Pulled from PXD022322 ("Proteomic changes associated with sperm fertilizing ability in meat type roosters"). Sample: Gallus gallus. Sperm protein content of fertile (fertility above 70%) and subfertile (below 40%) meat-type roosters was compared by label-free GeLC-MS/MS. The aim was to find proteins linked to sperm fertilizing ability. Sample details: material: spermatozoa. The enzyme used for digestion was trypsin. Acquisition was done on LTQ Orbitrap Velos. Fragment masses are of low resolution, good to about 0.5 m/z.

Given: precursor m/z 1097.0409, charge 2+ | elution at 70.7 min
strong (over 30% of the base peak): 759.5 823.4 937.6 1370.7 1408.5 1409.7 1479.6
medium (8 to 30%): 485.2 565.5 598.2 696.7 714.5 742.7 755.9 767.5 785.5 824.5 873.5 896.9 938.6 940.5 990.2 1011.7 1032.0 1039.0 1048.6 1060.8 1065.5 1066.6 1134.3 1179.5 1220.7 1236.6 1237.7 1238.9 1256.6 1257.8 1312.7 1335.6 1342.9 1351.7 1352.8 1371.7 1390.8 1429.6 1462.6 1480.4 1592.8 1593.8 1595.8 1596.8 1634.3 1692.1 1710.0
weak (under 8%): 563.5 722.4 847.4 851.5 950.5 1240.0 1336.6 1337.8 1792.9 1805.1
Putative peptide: TLWVTLAGDGNQNPQLM[+15.9949]YR - almost certain
PTMs: oxidation on M17
Molecular formula: C96H149N27O30S
Calculated monoisotopic mass: 2192.0684 Da
Explained intensity: 61%
Backbone bonds with an ion: 14 of 18
Taxon: Gallus gallus
Measured neutral mass: 2192.067 Da
Identified fragments: y3 = 485.2 | y4 = 598.2 | b6 = 714.5 | b7-H2O = 767.5 | b7 = 785.5 | y6 = 823.4 | y15++ = 847.4 | y16++ = 896.9 | y7 = 937.6 | y7 M+1 = 938.6 | y17++ = 990.2 | y8 = 1065.5 | y9 = 1179.5 | y10 = 1236.6 | y10 M+1 = 1237.7 | b12 = 1256.6 | b12 M+1 = 1257.8 | y11 = 1351.7 | b13 = 1370.7 | b13 M+1 = 1371.7 | y12 = 1408.5 | y12 M+1 = 1409.7 | y13-NH3 = 1462.6 | y13 = 1479.6 | y14 = 1592.8 | y14 M+1 = 1593.8 | b15 = 1595.8 | b15 M+1 = 1596.8 | y16 = 1792.9